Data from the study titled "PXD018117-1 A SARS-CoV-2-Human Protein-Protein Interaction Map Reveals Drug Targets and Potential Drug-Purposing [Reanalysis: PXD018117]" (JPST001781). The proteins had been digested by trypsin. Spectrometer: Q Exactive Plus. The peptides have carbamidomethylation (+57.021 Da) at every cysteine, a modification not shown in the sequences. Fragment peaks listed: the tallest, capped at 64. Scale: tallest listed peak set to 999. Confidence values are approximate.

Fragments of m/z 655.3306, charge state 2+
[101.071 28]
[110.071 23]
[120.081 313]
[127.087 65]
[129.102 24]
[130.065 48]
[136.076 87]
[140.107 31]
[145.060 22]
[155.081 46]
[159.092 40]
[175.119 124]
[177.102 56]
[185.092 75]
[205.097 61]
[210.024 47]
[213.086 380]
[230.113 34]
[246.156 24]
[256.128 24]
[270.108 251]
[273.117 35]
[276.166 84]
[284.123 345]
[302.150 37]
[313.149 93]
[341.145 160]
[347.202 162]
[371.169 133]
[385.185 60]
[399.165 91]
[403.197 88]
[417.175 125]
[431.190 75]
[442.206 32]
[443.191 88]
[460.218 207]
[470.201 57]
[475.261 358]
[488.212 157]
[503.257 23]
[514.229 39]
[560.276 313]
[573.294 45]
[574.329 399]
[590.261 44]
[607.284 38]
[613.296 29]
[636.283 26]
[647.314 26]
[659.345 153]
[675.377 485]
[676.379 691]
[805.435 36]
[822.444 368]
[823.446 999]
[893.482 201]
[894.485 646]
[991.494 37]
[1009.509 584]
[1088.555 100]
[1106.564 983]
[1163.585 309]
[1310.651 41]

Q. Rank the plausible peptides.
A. FGPDAFTVQATR, confident

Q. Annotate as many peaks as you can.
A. 175.119: y1; 276.166: y2; 347.202: y3; 475.261: y4; 574.329: y5; 675.377: y6; 822.444: y7; 893.482: y8; 205.097: b2; 302.150: b3; 417.175: b4; 488.212: b5; 399.165: b4-H2O; 470.201: b5-H2O; 177.102: a2; 460.218: a5; 270.108: int(GPD); 284.123: int(PDA); 341.145: int(GPDA); 431.190: int(PDAF); 101.071: imm(Q); 120.081: imm(F)

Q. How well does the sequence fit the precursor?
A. The mass error is +0.3 ppm, as the calculated m/z is 655.3304.

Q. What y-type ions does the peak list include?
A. y1, y2, y3, y4, y5, y6, y7 and y8.

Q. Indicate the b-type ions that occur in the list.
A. b2, b3, b4 and b5.